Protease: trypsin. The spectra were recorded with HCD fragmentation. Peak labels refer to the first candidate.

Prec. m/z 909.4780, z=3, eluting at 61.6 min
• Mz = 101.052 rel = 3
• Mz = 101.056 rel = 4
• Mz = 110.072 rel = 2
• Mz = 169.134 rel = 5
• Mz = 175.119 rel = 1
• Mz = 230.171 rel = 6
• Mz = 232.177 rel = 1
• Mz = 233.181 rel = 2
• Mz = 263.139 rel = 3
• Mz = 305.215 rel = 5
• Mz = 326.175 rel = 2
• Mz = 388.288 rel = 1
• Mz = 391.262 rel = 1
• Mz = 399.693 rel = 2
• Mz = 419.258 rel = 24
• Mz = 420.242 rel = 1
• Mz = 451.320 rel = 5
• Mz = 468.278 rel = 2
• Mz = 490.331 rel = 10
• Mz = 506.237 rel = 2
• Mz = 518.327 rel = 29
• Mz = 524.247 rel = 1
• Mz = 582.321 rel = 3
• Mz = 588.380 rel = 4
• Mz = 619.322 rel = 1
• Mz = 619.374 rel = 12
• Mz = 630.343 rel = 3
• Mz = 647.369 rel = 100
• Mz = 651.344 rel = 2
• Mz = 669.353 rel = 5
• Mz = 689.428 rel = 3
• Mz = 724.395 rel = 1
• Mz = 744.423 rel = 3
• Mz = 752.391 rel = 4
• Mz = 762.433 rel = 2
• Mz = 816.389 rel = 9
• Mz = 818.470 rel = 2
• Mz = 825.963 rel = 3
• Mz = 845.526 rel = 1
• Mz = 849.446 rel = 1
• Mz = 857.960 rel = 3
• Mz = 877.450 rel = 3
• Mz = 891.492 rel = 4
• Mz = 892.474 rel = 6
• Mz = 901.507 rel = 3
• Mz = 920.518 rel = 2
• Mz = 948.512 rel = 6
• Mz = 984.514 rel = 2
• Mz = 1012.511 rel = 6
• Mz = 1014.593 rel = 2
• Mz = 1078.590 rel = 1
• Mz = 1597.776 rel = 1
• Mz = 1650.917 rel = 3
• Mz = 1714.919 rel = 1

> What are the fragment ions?
451.320	y1
588.380	y2
689.428	y3
818.470	y4
1078.590	y6
1714.919	y13
857.960	y13^2+
468.278	b1
582.321	b2
669.353	b3
816.389	b4
1012.511	b6
901.507	y5-64
1014.593	y6-64
1650.917	y13-64
825.963	y13-64^2+
849.446	y13-17^2+
651.344	b3-18
752.391	b4-64
948.512	b6-64
984.514	a6
110.072	immonium H
305.215	whole tag

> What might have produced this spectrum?
(+304.21)-YNSM(+15.99)PVPGPNGTILM(+15.99)ETHK(+304.21)
ID confidence: near certain

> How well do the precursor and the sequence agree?
Calculated m/z 909.4761 implies an error of +2.1 ppm.

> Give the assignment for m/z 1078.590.
Identity of m/z 1078.590: y6 - the last 6 residues (LMETHK), charge 1+.

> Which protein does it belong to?
High affinity copper uptake protein 1 (SLC31A1, O15431, Homo sapiens), residues 103 to 121.

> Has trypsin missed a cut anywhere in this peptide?
It has none.